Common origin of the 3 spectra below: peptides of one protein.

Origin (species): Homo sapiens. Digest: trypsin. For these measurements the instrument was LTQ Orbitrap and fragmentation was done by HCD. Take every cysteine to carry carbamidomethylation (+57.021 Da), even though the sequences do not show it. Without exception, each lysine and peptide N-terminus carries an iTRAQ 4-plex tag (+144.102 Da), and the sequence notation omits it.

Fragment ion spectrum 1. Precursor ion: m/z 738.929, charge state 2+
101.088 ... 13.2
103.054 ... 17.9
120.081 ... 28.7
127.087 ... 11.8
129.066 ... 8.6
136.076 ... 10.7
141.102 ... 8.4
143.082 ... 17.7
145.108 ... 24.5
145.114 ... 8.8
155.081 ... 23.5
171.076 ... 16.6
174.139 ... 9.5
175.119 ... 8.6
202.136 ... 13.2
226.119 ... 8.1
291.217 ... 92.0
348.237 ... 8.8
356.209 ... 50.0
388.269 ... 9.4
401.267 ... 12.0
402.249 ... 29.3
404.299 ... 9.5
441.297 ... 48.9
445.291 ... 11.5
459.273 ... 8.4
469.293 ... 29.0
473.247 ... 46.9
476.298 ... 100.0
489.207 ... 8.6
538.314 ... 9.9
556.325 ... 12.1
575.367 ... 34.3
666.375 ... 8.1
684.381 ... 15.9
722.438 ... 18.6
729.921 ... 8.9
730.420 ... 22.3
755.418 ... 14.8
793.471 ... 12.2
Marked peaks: 120.081 immonium F, 127.087 PG-CO internal, 155.081 PG internal, 174.139 a(1), 202.136 b(1), 291.217 y(1), 356.209 b(3), 401.267 y(2)-H2O, 402.249 y(2)-NH3, 441.297 a(4), 459.273 y(3)-NH3, 469.293 b(4), 476.298 y(3), 538.314 b(5)-H2O, 556.325 b(5), 575.367 y(4), 666.375 b(6)-H2O, 684.381 b(6), 722.438 y(5), 729.921 prec-H2O²⁺, 730.420 prec-NH3²⁺, 755.418 b(7), 793.471 y(6)
Potential peptides:
* GPGLSQAFVGQK: very high

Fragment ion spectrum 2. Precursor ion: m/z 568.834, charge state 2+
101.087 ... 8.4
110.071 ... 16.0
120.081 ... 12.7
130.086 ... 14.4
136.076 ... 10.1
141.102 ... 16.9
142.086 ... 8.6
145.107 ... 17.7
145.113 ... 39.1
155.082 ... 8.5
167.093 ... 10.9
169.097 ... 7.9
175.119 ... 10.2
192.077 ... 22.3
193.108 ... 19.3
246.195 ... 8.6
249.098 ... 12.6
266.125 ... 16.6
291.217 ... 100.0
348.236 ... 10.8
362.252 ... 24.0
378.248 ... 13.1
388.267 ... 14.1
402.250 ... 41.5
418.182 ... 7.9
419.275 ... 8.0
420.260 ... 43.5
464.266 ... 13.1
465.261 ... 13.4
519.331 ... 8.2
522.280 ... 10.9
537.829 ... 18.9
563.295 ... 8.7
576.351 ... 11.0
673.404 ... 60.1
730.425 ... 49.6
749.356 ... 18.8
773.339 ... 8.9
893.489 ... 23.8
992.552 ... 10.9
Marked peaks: 136.076 immonium Y, 155.082 GP internal, 291.217 y(1), 402.250 y(2)-H2O, 420.260 y(2), 464.266 b(3), 519.331 y(3), 576.351 y(4), 673.404 y(5), 730.425 y(6), 893.489 y(7)
Potential peptides:
* VYGPGVEK: very high

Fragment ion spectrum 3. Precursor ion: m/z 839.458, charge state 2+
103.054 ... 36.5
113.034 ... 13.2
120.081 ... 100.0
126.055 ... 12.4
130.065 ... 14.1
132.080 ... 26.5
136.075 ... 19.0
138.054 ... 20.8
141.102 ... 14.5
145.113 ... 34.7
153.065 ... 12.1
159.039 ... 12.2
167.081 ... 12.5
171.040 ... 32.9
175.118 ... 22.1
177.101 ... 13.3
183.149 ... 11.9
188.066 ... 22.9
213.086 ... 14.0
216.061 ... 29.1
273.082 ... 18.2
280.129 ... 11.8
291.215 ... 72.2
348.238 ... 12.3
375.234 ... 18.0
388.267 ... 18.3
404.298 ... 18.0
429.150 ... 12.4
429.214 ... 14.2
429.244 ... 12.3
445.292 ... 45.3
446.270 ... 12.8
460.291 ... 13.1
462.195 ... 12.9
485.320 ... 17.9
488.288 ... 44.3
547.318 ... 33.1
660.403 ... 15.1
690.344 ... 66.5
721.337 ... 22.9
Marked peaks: 175.118 y(1), 375.234 y(3), 429.244 y(4)-NH3, 446.270 y(4), 460.291 a(3), 488.288 b(3), 547.318 y(5), 660.403 y(6), 690.344 b(5)
Potential peptides:
* ITESDLSQLTASIR: very high

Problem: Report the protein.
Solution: Filamin-C (FLNC, Q14315).